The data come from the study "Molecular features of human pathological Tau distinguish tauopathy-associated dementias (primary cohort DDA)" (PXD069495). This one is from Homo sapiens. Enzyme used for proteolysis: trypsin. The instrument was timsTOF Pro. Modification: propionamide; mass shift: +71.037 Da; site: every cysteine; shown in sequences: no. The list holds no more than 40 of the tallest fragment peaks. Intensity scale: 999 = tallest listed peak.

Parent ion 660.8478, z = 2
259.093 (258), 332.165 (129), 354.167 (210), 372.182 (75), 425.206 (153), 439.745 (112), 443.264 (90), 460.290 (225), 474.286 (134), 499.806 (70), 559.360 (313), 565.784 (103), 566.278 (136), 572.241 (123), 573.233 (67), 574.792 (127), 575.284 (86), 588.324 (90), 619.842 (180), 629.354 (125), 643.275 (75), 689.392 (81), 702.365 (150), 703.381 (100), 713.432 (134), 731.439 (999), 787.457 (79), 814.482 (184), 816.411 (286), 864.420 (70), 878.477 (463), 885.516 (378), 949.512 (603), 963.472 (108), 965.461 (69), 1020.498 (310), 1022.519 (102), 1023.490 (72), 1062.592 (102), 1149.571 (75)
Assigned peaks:
b(2)+: 259.093
int IAM[Oxidation]: 332.165
b(3)-H2O+: 354.167
b(3)+: 372.182
b(4)-H2O+: 425.206
y(8)++: 439.745
y(4)-NH3+: 443.264
y(4)+: 460.290
y(5)+: 559.360
b(5)-H2O+: 572.241
b(6)-H2O+: 643.275
y(7)-H2O+: 713.432
y(7)+: 731.439
y(8)-CH4SO+: 814.482
y(8)+: 878.477
y(9)-CH4SO+: 885.516
y(9)+: 949.512
y(10)+: 1062.592
Leading candidate: EEIAM[Oxidation]ATVTALR - 99%
PTMs: oxidation on M5
Molecular formula: C55H97N15O20S
Theoretical neutral mass: 1319.6755 Da
Mass error: +4.2 ppm
Explained intensity: 64%
Cleavages seen: 6 of 11
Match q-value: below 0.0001
Precursor neutral mass: 1319.681 Da
Cleavage: one end was not made by the enzyme